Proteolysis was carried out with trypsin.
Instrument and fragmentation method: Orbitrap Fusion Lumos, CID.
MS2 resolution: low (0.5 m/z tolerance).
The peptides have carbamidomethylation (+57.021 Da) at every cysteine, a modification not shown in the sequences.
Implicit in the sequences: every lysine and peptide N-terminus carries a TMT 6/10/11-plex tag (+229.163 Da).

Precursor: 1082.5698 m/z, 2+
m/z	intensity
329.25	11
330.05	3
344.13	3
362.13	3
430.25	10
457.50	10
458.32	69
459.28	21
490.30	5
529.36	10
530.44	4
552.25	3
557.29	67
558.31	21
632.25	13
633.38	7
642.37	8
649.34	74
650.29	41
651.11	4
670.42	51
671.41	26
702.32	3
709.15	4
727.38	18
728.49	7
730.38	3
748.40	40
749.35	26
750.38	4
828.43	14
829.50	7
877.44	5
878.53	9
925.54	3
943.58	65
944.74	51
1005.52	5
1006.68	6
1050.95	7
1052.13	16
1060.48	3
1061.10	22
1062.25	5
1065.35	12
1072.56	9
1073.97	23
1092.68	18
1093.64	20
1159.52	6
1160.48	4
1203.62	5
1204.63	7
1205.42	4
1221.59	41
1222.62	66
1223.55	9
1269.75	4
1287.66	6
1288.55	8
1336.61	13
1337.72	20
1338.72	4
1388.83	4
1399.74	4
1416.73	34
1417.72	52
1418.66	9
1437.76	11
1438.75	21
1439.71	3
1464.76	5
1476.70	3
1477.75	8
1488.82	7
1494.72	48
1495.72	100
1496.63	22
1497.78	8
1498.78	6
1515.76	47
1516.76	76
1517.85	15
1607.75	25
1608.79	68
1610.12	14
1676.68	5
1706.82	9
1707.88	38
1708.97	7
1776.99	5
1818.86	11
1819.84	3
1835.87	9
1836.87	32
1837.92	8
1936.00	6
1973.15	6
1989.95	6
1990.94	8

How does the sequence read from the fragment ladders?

Precursor (2+) at m/z 1082.5698: neutral mass 2163.125 Da.

Start at 19.018 (water plus a proton) and follow the y series from the C-terminus:
y ion 552.25: +533.23 = residues left unassigned
y ion 649.34: +97.09 = P
y ion 748.40: +99.06 = V
y ion 877.44: +129.04 = E
y ion 1005.52: +128.08 = Q
y ion 1092.68: +87.16 = S
y ion 1221.59: +128.91 = E
y ion 1336.61: +115.02 = D
y ion 1437.76: +101.15 = T
y ion 1494.72: +56.96 = G
y ion 1607.75: +113.03 = L/I
y ion 1706.82: +99.07 = V
y ion 1835.87: +129.05 = E
From the final y ion to the full peptide (MH+): 328.26 = V with the terminal +229.16

b series, N-terminal end first, starting from the mass of a proton (1.007):
b1 329.25: +328.24 = V with the terminal +229.16
b2 458.32: +129.07 = E
b3 557.29: +98.97 = V
b4 670.42: +113.13 = L/I
b5 727.38: +56.96 = G
b6 828.43: +101.05 = T
b7 943.58: +115.15 = D
b8 1072.56: +128.98 = E
b9 1159.52: +86.96 = S
b10 1287.66: +128.14 = Q
b11 1416.73: +129.07 = E
b12 1515.76: +99.03 = V
b ion 1989.95: +474.19 = residues left unassigned
Last b -> MH+ - H2O (whole peptide): 156.17 = R

The complement of y 552.25 lies 377.06 from b 1989.95: residues left unassigned

Reading, N- to C-terminus: VEVLGTDESQEVP[377.06 Da]R (unresolved stretches are given as masses). Read L as L or I.

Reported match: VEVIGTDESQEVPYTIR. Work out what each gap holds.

377.06: YTI, 377.195 by calculation
Total: 2163.126 Da calculated, 2163.125 Da from the precursor.

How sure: confident
Ions assigned: 329.25 is b1, 430.25 is a2, 458.32 is b2, 459.28 is b2+i, 529.36 is a3, 552.25 is y4, 557.29 is b3, 558.31 is b3+i, 632.25 is y5-NH3, 633.38 is y5-NH3+i, 642.37 is a4, 649.34 is y5, 650.29 is y5+i, 670.42 is b4, 671.41 is b4+i, 727.38 is b5, 728.49 is b5+i, 730.38 is y6-H2O, 748.40 is y6, 828.43 is b6, 829.50 is b6+i, 877.44 is y7, 925.54 is b7-H2O, 943.58 is b7, 1005.52 is y8, 1072.56 is b8, 1092.68 is y9, 1159.52 is b9, 1160.48 is b9+i, 1203.62 is y10-H2O, 1204.63 is y10-NH3, 1221.59 is y10, 1269.75 is b10-H2O, 1287.66 is b10, 1336.61 is y11, 1399.74 is b11-NH3, 1416.73 is b11, 1437.76 is y12, 1476.70 is y13-H2O, 1477.75 is y13-NH3, 1494.72 is y13, 1515.76 is b12, 1607.75 is y14, 1706.82 is y15, 1818.86 is y16-NH3, 1819.84 is y16-NH3+i, 1835.87 is y16, 1989.95 is b16, 1990.94 is b16+i